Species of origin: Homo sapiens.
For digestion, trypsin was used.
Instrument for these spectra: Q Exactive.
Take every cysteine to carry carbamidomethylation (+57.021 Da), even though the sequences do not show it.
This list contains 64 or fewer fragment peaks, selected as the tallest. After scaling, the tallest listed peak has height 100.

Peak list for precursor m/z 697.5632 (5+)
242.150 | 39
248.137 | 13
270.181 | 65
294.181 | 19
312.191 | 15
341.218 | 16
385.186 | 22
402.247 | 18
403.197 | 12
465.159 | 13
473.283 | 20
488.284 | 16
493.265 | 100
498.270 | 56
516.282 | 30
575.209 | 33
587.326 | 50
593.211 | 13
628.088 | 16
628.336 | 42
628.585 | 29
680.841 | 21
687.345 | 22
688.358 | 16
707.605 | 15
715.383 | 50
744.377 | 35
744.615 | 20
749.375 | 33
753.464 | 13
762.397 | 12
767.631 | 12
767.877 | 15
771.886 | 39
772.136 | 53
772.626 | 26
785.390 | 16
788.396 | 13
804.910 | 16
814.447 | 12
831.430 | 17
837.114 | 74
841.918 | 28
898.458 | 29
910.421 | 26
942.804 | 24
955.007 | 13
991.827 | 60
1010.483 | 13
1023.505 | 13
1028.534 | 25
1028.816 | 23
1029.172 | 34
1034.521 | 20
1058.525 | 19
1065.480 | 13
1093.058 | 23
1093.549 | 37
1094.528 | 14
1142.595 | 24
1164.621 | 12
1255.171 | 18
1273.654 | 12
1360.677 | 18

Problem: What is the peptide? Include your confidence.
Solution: VAVIQFSDDPKVEFLLNAHSSKDEVQNAVQR
Confidence in the match: secure, 99%
Not ruled out: none

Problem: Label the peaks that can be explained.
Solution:
402.247 → y3
473.283 → y4
587.326 → y5
715.383 → y6
814.447 → y7
1058.525 → y9
1273.654 → y11
1360.677 → y12
680.841 → y12(2+)
749.375 → y13(2+)
841.918 → y15(2+)
898.458 → y16(2+)
955.007 → y17(2+)
1028.534 → y18(2+)
1093.058 → y19(2+)
1142.595 → y20(2+)
1255.171 → y22(2+)
837.114 → y22(3+)
942.804 → y25(3+)
991.827 → y26(3+)
1034.521 → y27(3+)
270.181 → b3
788.396 → b14(2+)
628.336 → y11-18(2+)
242.150 → int IQ
341.218 → int VIQ
465.159 → int FSDD
488.284 → int VIQF

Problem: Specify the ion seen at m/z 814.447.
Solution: The peak at m/z 814.447 belongs to y7, i.e. the last 7 residues (VQNAVQR), charge 1+.

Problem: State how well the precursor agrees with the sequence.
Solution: Taking 697.5632 as the calculated m/z, the error equals +0.1 ppm.

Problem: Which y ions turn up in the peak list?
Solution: y3, y4, y5, y6, y7, y9, y11, y12, y13, y15, y16, y17, y18, y19, y20, y22, y25, y26 and y27.

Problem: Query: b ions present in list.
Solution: b3 and b14.